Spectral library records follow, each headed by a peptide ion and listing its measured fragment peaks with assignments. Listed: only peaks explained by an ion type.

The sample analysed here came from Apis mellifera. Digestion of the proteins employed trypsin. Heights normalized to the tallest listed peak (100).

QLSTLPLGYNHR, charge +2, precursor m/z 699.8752
86.098: I = 19 [immonium L/I]
101.072: I = 7 [a1+]
175.119: I = 22 [y1+]
214.153: I = 32 [a2+]
225.121: I = 11 [b2-NH3+]
242.151: I = 16 [b2+]
311.161: I = 5 [b3-H2O+]
312.166: I = 7 [y2+]
412.221: I = 8 [b4-H2O+]
426.209: I = 6 [y3+]
428.728: I = 11 [y7++]
646.310: I = 5 [y5+]
759.372: I = 7 [y6+]
839.409: I = 5 [y7-NH3+]
856.438: I = 100 [y7+]
969.525: I = 12 [y8+]
1070.587: I = 11 [y9+]
1157.606: I = 34 [y10+]
Confidence in the match: 99%